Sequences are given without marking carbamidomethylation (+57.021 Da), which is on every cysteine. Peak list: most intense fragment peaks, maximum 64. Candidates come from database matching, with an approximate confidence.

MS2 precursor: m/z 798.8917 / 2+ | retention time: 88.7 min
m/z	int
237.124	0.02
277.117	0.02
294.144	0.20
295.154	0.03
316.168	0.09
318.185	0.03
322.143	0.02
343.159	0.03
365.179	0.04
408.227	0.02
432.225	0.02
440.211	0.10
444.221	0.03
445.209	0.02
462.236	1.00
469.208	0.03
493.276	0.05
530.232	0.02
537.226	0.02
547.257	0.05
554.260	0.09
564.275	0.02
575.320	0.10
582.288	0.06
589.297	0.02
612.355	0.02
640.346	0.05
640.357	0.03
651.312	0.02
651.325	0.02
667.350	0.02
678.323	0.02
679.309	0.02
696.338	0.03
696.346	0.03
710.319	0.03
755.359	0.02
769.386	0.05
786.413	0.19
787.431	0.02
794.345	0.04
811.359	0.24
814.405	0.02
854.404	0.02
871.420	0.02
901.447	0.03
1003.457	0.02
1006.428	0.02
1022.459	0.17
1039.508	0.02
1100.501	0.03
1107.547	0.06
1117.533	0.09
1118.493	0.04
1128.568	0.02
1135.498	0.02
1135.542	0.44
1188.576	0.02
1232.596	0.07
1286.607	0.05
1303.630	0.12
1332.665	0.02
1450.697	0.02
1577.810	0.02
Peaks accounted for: y2 +FQ 294.144, y3 +A 365.179, y4 +P 462.236, y5 +L 575.320, y7 +PN 786.413, y8 +D 901.447, y10 +LN 1128.568, y12 +GF 1332.665, b3 +TYG 322.143, b4 +F 469.208, b5 +L 582.288, b6 +N 696.338, b7 +D 811.359, b9 +PN 1022.459, b10 +L 1135.542, b11 +P 1232.596, b12 +A 1303.630, b13 +F 1450.697, y2-NH3 277.117, y4-H2O 444.221, y4-NH3 445.209, y7-NH3 769.386, b5-H2O 564.275, b6-H2O 678.323, b6-NH3 679.309, b7-NH3 794.345, b10-H2O 1117.533, b12-NH3 1286.607, a2 237.124, a10 1107.547, internal PAF 316.168, internal LND 343.159, internal GFLN 432.225, internal LNDP 440.211, internal PNLPA 493.276, internal PNLPAF 640.346
Proposed sequence: TYGFLNDPNLPAFQ
Conf.: confident
Other contenders: -
Modified residues: none
Monoisotopic mass: 1595.7620 Da
Mass error: +4.3 ppm
Backbone bonds with an ion: 11 of 13
Protein match: Capsid and scaffold protein (A0A6M4B771)
Protein positions: 207-220
Residues the ladder does not order: T1-Y2, P8-N9

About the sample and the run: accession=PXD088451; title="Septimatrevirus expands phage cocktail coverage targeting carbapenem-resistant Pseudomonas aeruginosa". Enzyme: trypsin. Instrument for these spectra: timsTOF HT.